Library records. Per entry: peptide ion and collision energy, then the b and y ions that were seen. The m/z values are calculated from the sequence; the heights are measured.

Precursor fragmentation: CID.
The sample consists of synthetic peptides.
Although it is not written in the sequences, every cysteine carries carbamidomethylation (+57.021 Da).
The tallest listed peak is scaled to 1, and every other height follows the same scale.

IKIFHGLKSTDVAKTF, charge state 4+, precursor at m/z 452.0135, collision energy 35
166.086 0.04 "y1"
178.139 0.01 "b3^2"
198.118 0.01 "y3^2"
242.186 0.05 "b2"
267.134 0.05 "y2"
270.506 0.01 "b7^3"
283.171 0.05 "y5^2"
313.204 0.01 "b8^3"
320.202 0.07 "b5^2"
340.684 0.01 "y6^2"
342.215 0.01 "b9^3"
348.713 0.02 "b6^2"
355.270 0.01 "b3"
375.897 0.02 "b10^3"
389.552 0.01 "y11^3"
391.208 0.01 "y7^2"
395.229 0.05 "y3"
405.255 0.01 "b7^2"
414.240 0.26 "b11^3"
435.238 0.16 "y12^3"
466.266 0.13 "y4"
469.303 0.02 "b8^2"
470.942 0.01 "b13^3"
484.261 0.07 "y13^3"
498.772 0.02 "y9^2"
502.339 0.01 "b4"
512.819 0.01 "b9^2"
513.640 0.03 "b14^3"
521.956 1.00 "y14^3"
547.323 0.09 "b15^3"
555.314 0.03 "y10^2"
563.343 0.03 "b10^2"
564.654 0.55 "y15^3"
565.334 0.26 "y5"
583.824 0.24 "y11^2"
620.856 0.13 "b11^2"
639.398 0.01 "b5"
652.354 0.08 "y12^2"
670.390 0.04 "b12^2"
680.361 0.03 "y6"
696.419 0.03 "b6"
705.909 0.07 "b13^2"
725.888 0.03 "y13^2"
769.956 0.01 "b14^2"
781.409 0.01 "y7"
782.430 0.03 "y14^2"
809.503 0.01 "b7"
846.478 0.01 "y15^2"
868.441 0.01 "y8"
937.598 0.01 "b8"
996.536 0.01 "y9"
1024.630 0.01 "b9"
1109.620 0.01 "y10"
1125.678 0.01 "b10"
1166.642 0.01 "y11"

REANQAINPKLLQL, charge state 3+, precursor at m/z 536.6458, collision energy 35
179.098 0.01 "b3^2"
236.119 0.01 "b4^2"
260.160 0.02 "y2"
286.151 0.01 "b2"
300.148 0.03 "b5^2"
335.667 0.13 "b6^2"
356.242 0.02 "y6^2"
357.188 0.01 "b3"
373.245 0.01 "y3"
392.209 0.20 "b7^2"
413.263 0.03 "y7^2"
449.230 0.11 "b8^2"
469.805 0.05 "y8^2"
471.231 0.09 "b4"
486.329 0.01 "y4"
505.324 0.01 "y9^2"
569.353 0.01 "y10^2"
599.290 0.03 "b5"
614.424 0.01 "y5"
618.346 0.06 "b11^2"
626.375 0.01 "y11^2"
670.327 0.11 "b6"
674.888 0.17 "b12^2"
711.476 0.08 "y6"
726.414 0.01 "y13^2"
738.918 1.00 "b13^2"
783.411 0.04 "b7"
825.519 0.11 "y7"
897.454 0.02 "b8"
938.603 0.02 "y8"
994.506 0.01 "b9"
1009.640 0.01 "y9"

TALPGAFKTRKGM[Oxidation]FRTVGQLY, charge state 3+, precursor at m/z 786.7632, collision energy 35
286.176 0.01 "b3"
295.165 0.01 "y2"
383.229 0.01 "b4"
418.735 0.01 "y7^2"
423.224 0.01 "y3"
440.250 0.01 "b5"
444.253 0.01 "b9^2"
480.245 0.01 "y4"
492.269 0.02 "y8^2"
511.287 0.01 "b6"
522.303 0.01 "b10^2"
579.314 0.01 "y5"
586.351 0.01 "b11^2"
658.345 0.01 "y11^2"
658.356 0.01 "b7"
680.361 0.02 "y6"
688.379 0.03 "b13^2"
736.396 0.01 "y12^2"
836.462 0.01 "y7"
839.964 0.01 "b15^2"
850.967 0.02 "y14^2"
887.499 0.01 "b9"
890.488 0.04 "b16^2"
924.501 0.05 "y15^2"
940.022 0.01 "b17^2"
960.020 0.03 "y16^2"
968.533 0.01 "b18^2"
983.531 0.06 "y8"
988.530 0.09 "y17^2"
1032.562 0.05 "b19^2"
1037.057 1.00 "y18^2"
1043.600 0.01 "b10"
1089.104 0.03 "b20^2"
1093.599 0.07 "y19^2"
1129.117 0.01 "y20^2"
1171.695 0.01 "b11"
1187.588 0.01 "y10"
1228.716 0.01 "b12"
1315.683 0.01 "y11"
1375.751 0.01 "b13"

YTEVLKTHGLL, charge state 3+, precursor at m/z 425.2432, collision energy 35
132.102 0.10 "y1"
220.137 0.01 "y4^2"
245.186 0.04 "y2"
265.118 0.27 "b2"
302.207 0.03 "y3"
334.708 0.06 "y6^2"
391.250 0.10 "y7^2"
394.161 0.07 "b3"
418.232 0.02 "b7^2"
439.266 0.01 "y4"
440.784 0.18 "y8^2"
486.761 0.07 "b8^2"
493.229 0.09 "b4"
505.306 0.95 "y9^2"
515.272 0.14 "b9^2"
540.314 0.04 "y5"
555.830 1.00 "y10^2"
571.814 0.50 "b10^2"
606.313 0.03 "b5"
668.409 0.05 "y6"
734.408 0.01 "b6"
781.493 0.04 "y7"
835.456 0.01 "b7"
880.561 0.02 "y8"
1009.604 0.01 "y9"

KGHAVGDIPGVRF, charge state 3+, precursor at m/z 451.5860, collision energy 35
162.095 0.01 "b3^2"
166.086 0.03 "y1"
186.124 0.01 "b2"
197.614 0.01 "b4^2"
211.132 0.01 "y3^2"
247.148 0.02 "b5^2"
275.658 0.01 "b6^2"
288.169 1.00 "y5^2"
322.187 0.02 "y2"
323.183 0.01 "b3"
333.172 0.19 "b7^2"
344.711 0.03 "y6^2"
389.714 0.82 "b8^2"
394.220 0.02 "b4"
402.224 0.01 "y7^2"
421.256 0.02 "y3"
430.735 0.03 "y8^2"
438.240 0.07 "b9^2"
466.751 0.01 "b10^2"
478.277 0.14 "y4"
480.269 0.01 "y9^2"
493.288 0.01 "b5"
516.285 0.01 "b11^2"
550.310 0.14 "b6"
575.330 0.73 "y5"
584.317 0.02 "y11^2"
612.828 0.02 "y12^2"
665.337 0.11 "b7"
688.414 0.01 "y6"
778.421 0.31 "b8"
803.441 0.01 "y7"
860.462 0.01 "y8"
875.473 0.01 "b9"
932.495 0.01 "b10"
959.531 0.01 "y9"
1030.568 0.01 "y10"
1031.563 0.01 "b11"